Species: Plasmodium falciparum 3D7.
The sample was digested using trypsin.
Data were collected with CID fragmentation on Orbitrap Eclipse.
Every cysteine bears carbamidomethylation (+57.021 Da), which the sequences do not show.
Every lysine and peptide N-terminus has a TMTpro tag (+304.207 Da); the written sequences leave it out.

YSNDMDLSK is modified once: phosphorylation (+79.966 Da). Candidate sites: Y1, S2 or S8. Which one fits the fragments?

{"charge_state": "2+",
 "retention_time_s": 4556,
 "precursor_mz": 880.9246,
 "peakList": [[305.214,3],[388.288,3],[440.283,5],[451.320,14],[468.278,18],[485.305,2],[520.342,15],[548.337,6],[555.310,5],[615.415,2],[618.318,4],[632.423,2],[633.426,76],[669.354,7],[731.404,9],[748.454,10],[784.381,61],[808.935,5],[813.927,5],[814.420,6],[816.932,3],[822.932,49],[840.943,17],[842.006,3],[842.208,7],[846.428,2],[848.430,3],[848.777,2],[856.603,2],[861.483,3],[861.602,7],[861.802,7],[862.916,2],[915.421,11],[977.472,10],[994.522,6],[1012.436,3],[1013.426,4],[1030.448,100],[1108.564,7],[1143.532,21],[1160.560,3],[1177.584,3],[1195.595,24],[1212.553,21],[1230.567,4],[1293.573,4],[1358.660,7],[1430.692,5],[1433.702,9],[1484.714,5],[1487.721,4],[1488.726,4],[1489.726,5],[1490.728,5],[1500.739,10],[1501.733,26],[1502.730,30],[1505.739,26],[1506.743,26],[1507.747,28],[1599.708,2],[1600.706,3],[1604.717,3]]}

A modification at S8 accounts for b(4) at 784.381, b(6) at 1030.448 and b(7) at 1143.532, whereas one at S2 does not. The fragment evidence, b(4) at 784.381, b(6) at 1030.448 and b(7) at 1143.532, agrees with S8 but not with Y1. The peptide is YSNDMDLS[Phospho]K; the site is S8.

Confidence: high
Marked peaks: b(6) 1030.448, y(3)-H3PO4 633.426, b(4) 784.381, y(8)-H3PO4 1195.595, b(7) 1143.532, b(8)-H3PO4 1212.553, b(1) 468.278, y(2)-H3PO4 520.342, y(1) 451.320, b(5) 915.421, y(5) 977.472, y(4)-H3PO4 748.454, y(3) 731.404, y(7)-H3PO4 1108.564, b(3) 669.354, y(6)-H3PO4 994.522, a(1) 440.283, b(2) 555.310, y(8) 1293.573, b(6)-NH3 1013.426, y(2) 618.318, tag ion 305.214, b(6)-H2O 1012.436, y(4) 846.428